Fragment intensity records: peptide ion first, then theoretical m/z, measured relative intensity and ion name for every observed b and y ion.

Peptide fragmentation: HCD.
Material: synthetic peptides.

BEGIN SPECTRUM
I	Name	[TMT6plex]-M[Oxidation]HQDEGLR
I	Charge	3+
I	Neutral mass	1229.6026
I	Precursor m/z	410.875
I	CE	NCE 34
589.294 ... 100% <y5>;
474.267 ... 72% <y4>;
345.224 ... 61% <y3>;
175.119 ... 49% <y1>;
514.265 ... 34% <b2>;
717.353 ... 34% <y6>;
377.206 ... 24% <b1>;
257.636 ... 17% <b2 2+>;
379.179 ... 14% <b4 2+>;
427.709 ... 13% <y7 2+>;
288.203 ... 10% <y2>;
321.665 ... 10% <b3 2+>;
359.180 ... 6% <y6 2+>
END SPECTRUM

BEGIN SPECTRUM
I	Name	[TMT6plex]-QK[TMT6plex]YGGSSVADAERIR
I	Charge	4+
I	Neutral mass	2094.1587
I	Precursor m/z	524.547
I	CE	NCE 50
322.696 ... 100% <y5 2+>;
175.119 ... 92% <y1>;
358.229 ... 36% <b1>;
540.316 ... 34% <b6 2+>;
496.800 ... 33% <b5 2+>;
288.203 ... 32% <y2>;
583.832 ... 27% <b7 2+>;
222.656 ... 24% <y3 2+>;
468.289 ... 18% <b4 2+>;
644.384 ... 17% <y5>;
439.779 ... 13% <b3 2+>;
444.304 ... 9% <y3>;
726.398 ... 5% <b10 2+>;
830.448 ... 5% <y7>;
287.177 ... 4% <y4 2+>;
415.728 ... 4% <y7 2+>;
609.315 ... 4% <y12 2+>;
633.366 ... 4% <b8 2+>;
380.209 ... 3% <y6 2+>;
465.262 ... 3% <y8 2+>;
508.778 ... 3% <y9 2+>;
573.347 ... 3% <y4>;
869.476 ... 3% <y14 2+>;
580.805 ... 2% <y11 2+>;
715.487 ... 2% <b2>;
759.411 ... 2% <y6>;
1016.548 ... 2% <y9>;
1217.623 ... 2% <y12>;
668.885 ... 1% <b9 2+>
END SPECTRUM

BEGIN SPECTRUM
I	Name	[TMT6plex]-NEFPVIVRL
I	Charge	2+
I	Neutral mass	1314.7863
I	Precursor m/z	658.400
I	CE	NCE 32
592.853 ... 100% <b8 2+>;
473.256 ... 72% <b2>;
816.445 ... 62% <b5>;
620.324 ... 60% <b3>;
696.477 ... 45% <y6>;
843.545 ... 45% <y7>;
929.529 ... 40% <b6>;
344.213 ... 30% <b1>;
972.588 ... 19% <y8>;
1028.598 ... 17% <b7>;
288.203 ... 9% <y2>;
387.271 ... 6% <y3>;
500.355 ... 5% <y4>;
717.377 ... 5% <b4>;
599.424 ... 3% <y5>
END SPECTRUM

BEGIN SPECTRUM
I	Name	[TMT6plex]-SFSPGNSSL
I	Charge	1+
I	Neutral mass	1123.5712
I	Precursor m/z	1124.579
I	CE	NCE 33
551.303 ... 100% <b3>;
464.271 ... 47% <b2>;
574.283 ... 44% <y6>;
819.420 ... 27% <b6>;
317.202 ... 26% <b1>;
906.452 ... 17% <b7>;
705.377 ... 12% <b5>;
993.484 ... 11% <b8>;
661.315 ... 8% <y7>
END SPECTRUM

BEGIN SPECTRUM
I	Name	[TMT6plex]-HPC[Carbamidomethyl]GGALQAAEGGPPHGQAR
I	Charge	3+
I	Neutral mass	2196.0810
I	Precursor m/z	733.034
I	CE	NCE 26
561.290 ... 100% <b9 2+>;
525.771 ... 72% <b8 2+>;
661.330 ... 53% <b11 2+>;
876.443 ... 49% <y9>;
381.704 ... 47% <y7 2+>;
718.351 ... 47% <b13 2+>;
596.808 ... 44% <b10 2+>;
915.937 ... 43% <y19 2+>;
405.200 ... 40% <b6 2+>;
503.247 ... 35% <y10 2+>;
689.840 ... 31% <b12 2+>;
762.401 ... 31% <y7>;
922.477 ... 30% <b7>;
1005.486 ... 29% <y10>;
438.725 ... 26% <y9 2+>;
1076.523 ... 25% <y11>;
819.422 ... 23% <y8>
END SPECTRUM

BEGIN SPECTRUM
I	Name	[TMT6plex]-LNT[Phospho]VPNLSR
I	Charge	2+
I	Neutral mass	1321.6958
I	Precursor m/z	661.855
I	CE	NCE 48
175.119 ... 100% <y1>;
343.254 ... 75% <b1>;
457.297 ... 61% <b2>;
586.331 ... 53% <y5>;
262.151 ... 21% <y2>;
685.399 ... 18% <y6>;
375.235 ... 14% <y3>;
489.278 ... 6% <y4>
END SPECTRUM

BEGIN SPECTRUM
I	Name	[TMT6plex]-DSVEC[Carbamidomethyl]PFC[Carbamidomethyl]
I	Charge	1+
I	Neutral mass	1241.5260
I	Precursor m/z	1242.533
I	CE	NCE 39
432.229 ... 100% <b2>;
345.197 ... 65% <b1>;
660.340 ... 48% <b4>;
531.298 ... 42% <b3>;
179.048 ... 15% <y1>;
326.117 ... 13% <y2>;
820.371 ... 10% <b5>;
423.170 ... 8% <y3>;
583.200 ... 1% <y4>
END SPECTRUM

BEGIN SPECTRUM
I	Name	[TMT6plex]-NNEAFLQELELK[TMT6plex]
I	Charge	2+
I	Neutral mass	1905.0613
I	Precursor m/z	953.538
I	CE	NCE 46
587.299 ... 100% <b3>;
658.336 ... 80% <b4>;
344.213 ... 49% <b1>;
805.404 ... 47% <b5>;
458.256 ... 44% <b2>;
376.276 ... 43% <y1>;
489.360 ... 25% <y2>;
918.488 ... 16% <b6>;
618.402 ... 10% <y3>;
731.486 ... 8% <y4>;
1046.547 ... 8% <b7>;
1175.589 ... 5% <b8>;
860.529 ... 4% <y5>;
988.588 ... 2% <y6>;
1101.672 ... 2% <y7>
END SPECTRUM

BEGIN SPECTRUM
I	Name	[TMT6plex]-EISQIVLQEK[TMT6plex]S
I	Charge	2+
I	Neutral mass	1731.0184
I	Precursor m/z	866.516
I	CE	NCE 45
359.213 ... 100% <b1>;
687.387 ... 64% <b4>;
559.329 ... 37% <b3>;
472.297 ... 34% <b2>;
800.472 ... 31% <b5>;
463.308 ... 20% <y2>;
899.540 ... 15% <b6>;
592.350 ... 10% <y3>;
720.409 ... 9% <y4>;
833.493 ... 9% <y5>;
932.561 ... 3% <y6>;
1012.624 ... 3% <b7>;
1045.646 ... 2% <y7>
END SPECTRUM